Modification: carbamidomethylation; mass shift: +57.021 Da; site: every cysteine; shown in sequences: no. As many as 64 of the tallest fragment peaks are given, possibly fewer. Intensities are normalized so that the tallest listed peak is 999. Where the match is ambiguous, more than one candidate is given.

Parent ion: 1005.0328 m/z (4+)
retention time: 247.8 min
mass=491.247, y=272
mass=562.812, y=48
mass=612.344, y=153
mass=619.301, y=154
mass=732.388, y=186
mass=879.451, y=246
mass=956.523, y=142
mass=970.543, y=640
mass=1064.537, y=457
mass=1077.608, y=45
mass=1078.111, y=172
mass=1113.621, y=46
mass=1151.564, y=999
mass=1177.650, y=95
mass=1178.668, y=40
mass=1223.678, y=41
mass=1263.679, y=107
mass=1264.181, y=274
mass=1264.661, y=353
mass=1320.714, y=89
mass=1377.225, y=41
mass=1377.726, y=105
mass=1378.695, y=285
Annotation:
- 491.247: y4
- 619.301: y5 +Q
- 732.388: y6 +L
- 879.451: y7 +F
- 1064.537: y9 +GQ
- 1151.564: y10 +S
- 1264.661: y11 +I
- 1378.695: y12 +N
- 970.543: b8
- 562.812: b10²⁺ +PG
- 1223.678: b11 +V
- 612.344: b11²⁺
- 1077.608: b19²⁺
- 1177.650: b21²⁺ +AE
- 1078.111: b19²⁺ 13C
Proposed peptide: LLHIHENIPGVLSEINKVFAENGINISGQFLQTNEK via the M+1 peak
Assignment confidence: 0.90
PTMs: none | Molecular formula: C180H287N49O55 | Matched intensity: 83% | Bonds covered: 13 of 35 | Measured neutral mass: 4016.102 Da (M+1 peak) | Residues the ladder does not order: L1-I8, P9-G10, L12-F19, A20-E21, N22-I24, G28-Q29, T33-K36

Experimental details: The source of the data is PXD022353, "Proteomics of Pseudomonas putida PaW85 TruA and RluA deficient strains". The biological source of the sample is Pseudomonas putida KT2440. Sample details: strain: PaW85 (KT2440 isogenic); material: whole cells; genotype: wild type; medium: M9 glucose + casamino acids; time: mid-log phase. Proteins were digested with trypsin. MS/MS acquired on LTQ Orbitrap XL.